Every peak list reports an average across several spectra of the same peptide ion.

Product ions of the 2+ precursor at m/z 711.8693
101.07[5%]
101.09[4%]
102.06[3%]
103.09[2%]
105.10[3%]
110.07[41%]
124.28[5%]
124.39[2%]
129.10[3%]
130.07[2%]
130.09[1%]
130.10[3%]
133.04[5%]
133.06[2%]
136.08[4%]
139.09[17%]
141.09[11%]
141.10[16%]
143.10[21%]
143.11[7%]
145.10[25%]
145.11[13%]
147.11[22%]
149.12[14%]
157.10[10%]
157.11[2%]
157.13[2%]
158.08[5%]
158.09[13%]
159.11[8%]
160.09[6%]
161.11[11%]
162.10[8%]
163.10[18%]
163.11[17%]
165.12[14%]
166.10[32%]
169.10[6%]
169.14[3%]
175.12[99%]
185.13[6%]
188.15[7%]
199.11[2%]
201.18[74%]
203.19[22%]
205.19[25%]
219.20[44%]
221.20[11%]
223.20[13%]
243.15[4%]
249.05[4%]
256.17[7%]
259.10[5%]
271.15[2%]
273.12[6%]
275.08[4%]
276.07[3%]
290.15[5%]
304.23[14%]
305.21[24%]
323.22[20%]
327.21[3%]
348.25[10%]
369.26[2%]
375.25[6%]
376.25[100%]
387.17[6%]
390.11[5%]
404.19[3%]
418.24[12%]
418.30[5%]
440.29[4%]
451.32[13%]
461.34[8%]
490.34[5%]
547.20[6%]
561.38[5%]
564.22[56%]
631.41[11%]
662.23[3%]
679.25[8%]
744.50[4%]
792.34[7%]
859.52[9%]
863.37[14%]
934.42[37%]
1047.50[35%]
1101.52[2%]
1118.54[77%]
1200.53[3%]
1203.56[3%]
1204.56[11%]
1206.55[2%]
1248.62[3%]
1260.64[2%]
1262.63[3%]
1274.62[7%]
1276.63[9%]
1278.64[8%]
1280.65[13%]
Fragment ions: y1 175.12, y2 290.15, y3 404.19, y4 564.22, y5 679.25, y6 792.34, y7 863.37, y8 934.42, y9 1047.50, b1 376.25, b4 631.41, b5 744.50, b6 859.52, b9 1248.62, y1-H2O 157.11, y1-NH3 158.09, y2-NH3 273.12, y3-NH3 387.17, y4-NH3 547.20, y5-NH3 662.23, a1 348.25, a2 461.34, internal-IAA 256.17, internal-IAAL 369.26, internal-DC[Carbamidomethyl]N 390.11, C(cam) immonium 133.04, tag ion 305.21
Likeliest peptide: [iTRAQ8plex]-AIAALDC[Carbamidomethyl]NDR, confident
Modifications: an iTRAQ 8-plex tag on the N-terminus and carbamidomethylation on C7; Share of listed intensity explained: 37%; Protein: Methylglyoxal reductase DkgB (dkgB, P30863); Residues: 246-255; Taxon: Escherichia coli; Residues the ladder does not order: none

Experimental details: The biological source of the sample is Escherichia coli. Fragmentation technique: HCD.